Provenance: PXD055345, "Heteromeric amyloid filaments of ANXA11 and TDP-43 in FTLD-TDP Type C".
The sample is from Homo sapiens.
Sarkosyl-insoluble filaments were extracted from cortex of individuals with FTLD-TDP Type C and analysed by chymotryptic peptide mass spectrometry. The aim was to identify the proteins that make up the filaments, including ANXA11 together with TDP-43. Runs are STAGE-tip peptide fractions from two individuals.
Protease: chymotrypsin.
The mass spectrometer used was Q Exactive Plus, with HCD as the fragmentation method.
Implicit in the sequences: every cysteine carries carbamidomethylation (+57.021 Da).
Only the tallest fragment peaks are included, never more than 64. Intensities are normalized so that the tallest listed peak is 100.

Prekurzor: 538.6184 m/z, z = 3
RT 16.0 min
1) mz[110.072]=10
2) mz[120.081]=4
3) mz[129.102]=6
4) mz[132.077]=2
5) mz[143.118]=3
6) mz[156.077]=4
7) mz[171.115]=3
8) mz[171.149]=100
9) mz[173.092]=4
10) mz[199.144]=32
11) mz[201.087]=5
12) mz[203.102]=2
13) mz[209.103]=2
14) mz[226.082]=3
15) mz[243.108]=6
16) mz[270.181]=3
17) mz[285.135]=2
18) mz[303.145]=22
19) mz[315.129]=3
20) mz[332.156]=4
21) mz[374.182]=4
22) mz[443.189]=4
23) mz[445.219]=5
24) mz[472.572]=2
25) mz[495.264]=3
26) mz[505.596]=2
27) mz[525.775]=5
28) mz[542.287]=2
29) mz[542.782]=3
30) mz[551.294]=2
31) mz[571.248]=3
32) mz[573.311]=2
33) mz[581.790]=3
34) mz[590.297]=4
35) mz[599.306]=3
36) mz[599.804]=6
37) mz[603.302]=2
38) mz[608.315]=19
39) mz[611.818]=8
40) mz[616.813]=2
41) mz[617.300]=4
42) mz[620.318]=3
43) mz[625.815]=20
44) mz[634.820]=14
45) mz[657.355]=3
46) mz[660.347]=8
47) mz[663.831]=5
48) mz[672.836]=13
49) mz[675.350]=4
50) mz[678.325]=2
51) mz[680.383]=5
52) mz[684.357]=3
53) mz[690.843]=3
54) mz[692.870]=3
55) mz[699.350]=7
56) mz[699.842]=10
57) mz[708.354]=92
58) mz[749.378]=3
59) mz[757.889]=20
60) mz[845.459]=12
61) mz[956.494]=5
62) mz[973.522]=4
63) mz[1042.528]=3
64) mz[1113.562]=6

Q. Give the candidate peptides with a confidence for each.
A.
* VVAENQQGKSKAAHF, confident, 99%

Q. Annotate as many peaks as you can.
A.
110.072  Imm-H
120.081  Imm-F
171.149  a2
173.092  int(AE-CO)
199.144  b2
201.087  int(AE)
209.103  int(AH)
243.108  int(NQ)
270.181  b3
285.135  y2-H2O
303.145  y2
315.129  int(AEN)
374.182  y3
443.189  int(AENQ)
445.219  y4
472.572  y13^3+
505.596  y14^3+
542.287  y10-H2O^2+
542.782  y10-NH3^2+
551.294  y10^2+
573.311  y5
599.306  y11-H2O^2+
599.804  y11-NH3^2+
608.315  y11^2+
660.347  y6
663.831  y12-H2O^2+
672.836  y12^2+
699.350  y13-H2O^2+
699.842  y13-NH3^2+
708.354  y13^2+
749.378  y14-NH3^2+
757.889  y14^2+
845.459  y8
956.494  y9-NH3
973.522  y9